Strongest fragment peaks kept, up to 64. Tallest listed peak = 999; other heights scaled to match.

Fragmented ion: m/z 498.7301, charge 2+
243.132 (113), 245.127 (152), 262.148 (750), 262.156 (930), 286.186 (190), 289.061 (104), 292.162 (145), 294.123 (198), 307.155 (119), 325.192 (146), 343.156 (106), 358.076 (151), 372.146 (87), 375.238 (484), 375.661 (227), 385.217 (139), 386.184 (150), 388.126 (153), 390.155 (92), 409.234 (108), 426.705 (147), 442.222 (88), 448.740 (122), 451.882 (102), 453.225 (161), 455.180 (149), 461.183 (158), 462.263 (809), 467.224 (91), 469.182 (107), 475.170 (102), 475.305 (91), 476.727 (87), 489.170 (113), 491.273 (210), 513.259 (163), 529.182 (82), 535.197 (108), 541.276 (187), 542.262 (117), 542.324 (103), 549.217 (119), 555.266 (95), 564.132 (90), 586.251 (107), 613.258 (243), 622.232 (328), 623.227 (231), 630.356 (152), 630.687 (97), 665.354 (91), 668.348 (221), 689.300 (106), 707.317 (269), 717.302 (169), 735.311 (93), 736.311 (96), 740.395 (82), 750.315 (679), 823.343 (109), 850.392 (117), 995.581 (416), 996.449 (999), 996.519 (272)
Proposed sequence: FVHC[+47.9847]SLSR - fairly high, 90%
Monoisotopic mass: 995.4495 Da
Mass error: -3.8 ppm
Explained intensity: 42%
Cleavages seen: 5 of 7
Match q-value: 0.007
From protein: CTP synthase (pyrG, B2ULX0)
Residues: 77-84
Species: Akkermansia muciniphila
Precursor neutral mass: 995.446 Da
Fragment assignments:
ion	m/z
precursor	996.449
y4	462.263
y2	262.148
y6	750.315
y3	375.238
b5	622.232
a6	707.317
y5	613.258
y6^2+	375.661
b6-18	717.302
internal VHC[+47.9847]	388.126
y2-17	245.127
b4	535.197
b6	735.311

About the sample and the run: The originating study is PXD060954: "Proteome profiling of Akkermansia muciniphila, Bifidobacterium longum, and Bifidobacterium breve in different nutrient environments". This sample is of Akkermansia muciniphila ATCC BAA-835 origin. The sample: strain: ATCC BAA-835; treatment: monoculture; medium: BHI base medium; material: cell pellet; time: 24 h. The digestion used trypsin. Which instrument? timsTOF Pro.